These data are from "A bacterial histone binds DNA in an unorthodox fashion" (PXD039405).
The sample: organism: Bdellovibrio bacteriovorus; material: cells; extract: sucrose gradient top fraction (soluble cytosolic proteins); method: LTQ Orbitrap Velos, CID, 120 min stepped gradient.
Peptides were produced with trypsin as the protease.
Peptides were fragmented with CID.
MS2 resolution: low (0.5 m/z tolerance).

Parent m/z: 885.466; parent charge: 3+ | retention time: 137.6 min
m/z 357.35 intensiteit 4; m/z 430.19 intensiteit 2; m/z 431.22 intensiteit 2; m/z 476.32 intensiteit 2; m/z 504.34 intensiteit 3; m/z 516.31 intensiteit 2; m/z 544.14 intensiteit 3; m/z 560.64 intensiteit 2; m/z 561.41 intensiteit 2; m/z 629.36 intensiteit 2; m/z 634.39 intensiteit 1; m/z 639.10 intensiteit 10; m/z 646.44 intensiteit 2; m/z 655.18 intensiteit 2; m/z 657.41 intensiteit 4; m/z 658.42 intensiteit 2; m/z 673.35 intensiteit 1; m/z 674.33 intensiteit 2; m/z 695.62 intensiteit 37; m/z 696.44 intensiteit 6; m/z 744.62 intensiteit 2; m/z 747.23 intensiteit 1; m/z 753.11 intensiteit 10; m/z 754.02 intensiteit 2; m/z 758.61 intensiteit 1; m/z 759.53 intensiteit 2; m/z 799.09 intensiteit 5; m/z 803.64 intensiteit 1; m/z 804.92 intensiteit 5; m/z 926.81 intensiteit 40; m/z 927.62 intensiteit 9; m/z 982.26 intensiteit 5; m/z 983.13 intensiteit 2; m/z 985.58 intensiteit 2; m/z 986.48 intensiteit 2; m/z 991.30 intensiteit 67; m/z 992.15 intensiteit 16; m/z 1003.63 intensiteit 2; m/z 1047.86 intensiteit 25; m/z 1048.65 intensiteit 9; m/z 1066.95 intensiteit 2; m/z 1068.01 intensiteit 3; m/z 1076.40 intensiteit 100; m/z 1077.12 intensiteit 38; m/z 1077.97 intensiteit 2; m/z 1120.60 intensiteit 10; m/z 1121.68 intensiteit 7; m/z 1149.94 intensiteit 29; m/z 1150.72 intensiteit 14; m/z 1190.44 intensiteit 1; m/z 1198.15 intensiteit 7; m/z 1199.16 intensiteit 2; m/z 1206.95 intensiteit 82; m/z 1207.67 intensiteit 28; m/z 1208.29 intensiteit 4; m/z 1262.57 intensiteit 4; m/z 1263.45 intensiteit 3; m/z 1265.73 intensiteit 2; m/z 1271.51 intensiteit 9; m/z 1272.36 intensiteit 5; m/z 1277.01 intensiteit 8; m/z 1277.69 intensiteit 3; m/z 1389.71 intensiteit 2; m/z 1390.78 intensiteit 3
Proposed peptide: IENFGLESIFDLRPFEITEGLSK (near certain)
Modifications: none | Elemental formula: C122H188N28O38 | Calculated monoisotopic mass: 2653.3639 Da | Matched intensity: 70% | Cleavages seen: 12 of 22 | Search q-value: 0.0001 | Observed mass: 2653.376 Da | Order taken from the database: S8-I9, P14-K23
Marked peaks:
m/z 357.35 intensiteit 4 "b3"; m/z 430.19 intensiteit 2 "n/a"; m/z 431.22 intensiteit 2 "n/a"; m/z 476.32 intensiteit 2 "n/a"; m/z 504.34 intensiteit 3 "b4"; m/z 516.31 intensiteit 2 "n/a"; m/z 544.14 intensiteit 3 "n/a"; m/z 560.64 intensiteit 2 "n/a"; m/z 561.41 intensiteit 2 "n/a"; m/z 629.36 intensiteit 2 "n/a"; m/z 634.39 intensiteit 1 "n/a"; m/z 639.10 intensiteit 10 "y11++"; m/z 646.44 intensiteit 2 "n/a"; m/z 655.18 intensiteit 2 "n/a"; m/z 657.41 intensiteit 4 "b6-NH3"; m/z 658.42 intensiteit 2 "b6-NH3 isotope"; m/z 673.35 intensiteit 1 "n/a"; m/z 674.33 intensiteit 2 "b6"; m/z 695.62 intensiteit 37 "y12++"; m/z 696.44 intensiteit 6 "n/a"; m/z 744.62 intensiteit 2 "n/a"; m/z 747.23 intensiteit 1 "n/a"; m/z 753.11 intensiteit 10 "y13++"; m/z 754.02 intensiteit 2 "n/a"; m/z 758.61 intensiteit 1 "n/a"; m/z 759.53 intensiteit 2 "n/a"; m/z 799.09 intensiteit 5 "n/a"; m/z 803.64 intensiteit 1 "n/a"; m/z 804.92 intensiteit 5 "y21+++"; m/z 926.81 intensiteit 40 "y16++"; m/z 927.62 intensiteit 9 "n/a"; m/z 982.26 intensiteit 5 "y17-H2O++"; m/z 983.13 intensiteit 2 "n/a"; m/z 985.58 intensiteit 2 "n/a"; m/z 986.48 intensiteit 2 "n/a"; m/z 991.30 intensiteit 67 "y17++"; m/z 992.15 intensiteit 16 "n/a"; m/z 1003.63 intensiteit 2 "b9"; m/z 1047.86 intensiteit 25 "y18++"; m/z 1048.65 intensiteit 9 "n/a"; m/z 1066.95 intensiteit 2 "n/a"; m/z 1068.01 intensiteit 3 "n/a"; m/z 1076.40 intensiteit 100 "y19++"; m/z 1077.12 intensiteit 38 "n/a"; m/z 1077.97 intensiteit 2 "n/a"; m/z 1120.60 intensiteit 10 "y10"; m/z 1121.68 intensiteit 7 "y10 isotope"; m/z 1149.94 intensiteit 29 "y20++"; m/z 1150.72 intensiteit 14 "n/a"; m/z 1190.44 intensiteit 1 "n/a"; m/z 1198.15 intensiteit 7 "n/a"; m/z 1199.16 intensiteit 2 "n/a"; m/z 1206.95 intensiteit 82 "y21++"; m/z 1207.67 intensiteit 28 "n/a"; m/z 1208.29 intensiteit 4 "n/a"; m/z 1262.57 intensiteit 4 "n/a"; m/z 1263.45 intensiteit 3 "n/a"; m/z 1265.73 intensiteit 2 "b11"; m/z 1271.51 intensiteit 9 "y22++"; m/z 1272.36 intensiteit 5 "n/a"; m/z 1277.01 intensiteit 8 "y11"; m/z 1277.69 intensiteit 3 "n/a"; m/z 1389.71 intensiteit 2 "n/a"; m/z 1390.78 intensiteit 3 "n/a"